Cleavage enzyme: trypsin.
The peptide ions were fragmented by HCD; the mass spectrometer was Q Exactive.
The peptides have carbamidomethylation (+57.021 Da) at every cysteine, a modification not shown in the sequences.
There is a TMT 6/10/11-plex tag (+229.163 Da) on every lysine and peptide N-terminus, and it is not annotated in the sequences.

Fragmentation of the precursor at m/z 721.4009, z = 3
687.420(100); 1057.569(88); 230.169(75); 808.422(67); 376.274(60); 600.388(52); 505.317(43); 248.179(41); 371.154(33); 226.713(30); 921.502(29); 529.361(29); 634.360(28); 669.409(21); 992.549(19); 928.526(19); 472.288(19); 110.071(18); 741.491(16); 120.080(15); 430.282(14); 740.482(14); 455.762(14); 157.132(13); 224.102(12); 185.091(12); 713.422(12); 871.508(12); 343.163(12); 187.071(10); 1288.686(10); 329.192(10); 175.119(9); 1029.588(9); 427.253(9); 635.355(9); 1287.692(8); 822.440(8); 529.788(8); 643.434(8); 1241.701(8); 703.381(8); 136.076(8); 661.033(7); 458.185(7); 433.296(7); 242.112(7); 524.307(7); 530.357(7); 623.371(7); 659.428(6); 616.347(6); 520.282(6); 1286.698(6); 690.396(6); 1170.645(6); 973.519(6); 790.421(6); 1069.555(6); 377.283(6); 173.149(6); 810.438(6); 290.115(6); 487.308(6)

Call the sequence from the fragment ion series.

A neutral mass of 2161.181 Da follows from the precursor at m/z 721.4009 with charge 3+.

Starting from water plus a proton (19.018), the y series reads from the C-terminus:
y1 376.274: +357.256 = K(+229.16)
y2 505.317: +129.043 = E
y3 634.360: +129.043 = E
y5 808.422: +174.062 = possibly S + S
y6 921.502: +113.080 = L/I
y7 992.549: +71.047 = A
From the final y ion to the whole peptide (MH+): 1169.64 = unidentified residues

b ions read from the N-terminal end; the starting point is a proton (1.007):
b2 430.282: +429.275 = perhaps L/I + S, or T + V, after taking off the terminal +229.16 (order unknown)
b3 529.361: +99.079 = V
b4 600.388: +71.027 = A
b5 687.420: +87.032 = S
b7 871.508: +184.088 = perhaps P + S (order unknown)
b8 928.526: +57.018 = G
b9 1057.569: +129.043 = E
b10 1170.645: +113.076 = L/I
b11 1241.701: +71.056 = A

Reading, N- to C-terminus: [429.275]VAS[184.088]GELAL[174.062]EEK (unresolved stretches are given as masses). L = Leu or Ile.

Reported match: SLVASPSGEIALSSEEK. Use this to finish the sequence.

The gap of 429.275 is (tmt)-SL, calculated 429.279.
The gap of 184.088 is PS, calculated 184.085.
The gap of 174.062 is SS, calculated 174.064.
The peptide's calculated mass is 2161.188 Da.

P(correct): 99%
Assignments: {"185.091": "internal SP", "187.071": "internal GE", "224.102": "internal PSG-H2O", "230.169": "cleaved tag", "242.112": "internal PSG", "343.163": "internal ASPS", "371.154": "internal PSGE", "376.274": "y1", "377.283": "y1 isotope", "427.253": "internal EIAL", "430.282": "b2", "487.308": "y2-H2O", "505.317": "y2", "529.361": "b3", "530.357": "b3 isotope", "600.388": "b4", "616.347": "y3-H2O", "634.360": "y3", "635.355": "y3 isotope", "659.428": "a5", "669.409": "b5-H2O", "687.420": "b5", "703.381": "y4-H2O", "790.421": "y5-H2O", "808.422": "y5", "871.508": "b7", "921.502": "y6", "928.526": "b8", "992.549": "y7", "1029.588": "a9", "1057.569": "b9", "1170.645": "b10", "1241.701": "b11"}